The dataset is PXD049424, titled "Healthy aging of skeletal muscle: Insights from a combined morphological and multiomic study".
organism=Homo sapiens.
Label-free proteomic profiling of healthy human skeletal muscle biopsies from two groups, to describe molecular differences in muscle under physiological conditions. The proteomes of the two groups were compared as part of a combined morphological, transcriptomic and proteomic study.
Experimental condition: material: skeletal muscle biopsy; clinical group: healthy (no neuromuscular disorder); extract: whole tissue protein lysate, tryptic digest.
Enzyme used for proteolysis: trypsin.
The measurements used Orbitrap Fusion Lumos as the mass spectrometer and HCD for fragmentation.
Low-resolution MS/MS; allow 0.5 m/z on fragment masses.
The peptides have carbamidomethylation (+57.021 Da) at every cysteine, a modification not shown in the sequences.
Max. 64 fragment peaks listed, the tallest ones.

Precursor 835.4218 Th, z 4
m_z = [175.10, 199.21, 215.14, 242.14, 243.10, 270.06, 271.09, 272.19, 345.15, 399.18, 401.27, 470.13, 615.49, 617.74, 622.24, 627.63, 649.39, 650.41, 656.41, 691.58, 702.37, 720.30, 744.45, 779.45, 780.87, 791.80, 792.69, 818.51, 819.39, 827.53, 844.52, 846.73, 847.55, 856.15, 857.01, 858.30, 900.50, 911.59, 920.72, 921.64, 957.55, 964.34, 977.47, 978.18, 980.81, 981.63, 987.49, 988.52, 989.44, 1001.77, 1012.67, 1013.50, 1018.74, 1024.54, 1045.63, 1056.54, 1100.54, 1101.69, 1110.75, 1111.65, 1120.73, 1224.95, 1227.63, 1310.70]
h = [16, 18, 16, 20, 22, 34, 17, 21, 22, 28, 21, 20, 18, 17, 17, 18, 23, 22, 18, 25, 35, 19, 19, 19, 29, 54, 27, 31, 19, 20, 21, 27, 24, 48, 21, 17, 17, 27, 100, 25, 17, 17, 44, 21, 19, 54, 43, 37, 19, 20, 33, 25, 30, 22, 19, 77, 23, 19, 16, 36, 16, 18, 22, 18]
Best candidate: (fo)-QLEAEKMELQSALEEAEASLEHEEGKILR, probability 0.90
Molecular formula: C141H232N38O53S | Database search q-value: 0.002 | From protein: Myosin-7 (MYH7, P12883) | Organism: Homo sapiens
Peak labels:
y1	175.10
a2	242.14
b2	270.06
b3	399.18
y3	401.27
b4	470.13
y12(2+)	691.58
y14(2+)	791.80
y7	844.52
y15(2+)	856.15
b7	858.30
y16-H2O(2+)	911.59
y16(2+)	920.72
y17(2+)	977.47
y8	981.63
b8	987.49
y18(2+)	1012.67
b9	1100.54
b9 M+1	1101.69
y11	1310.70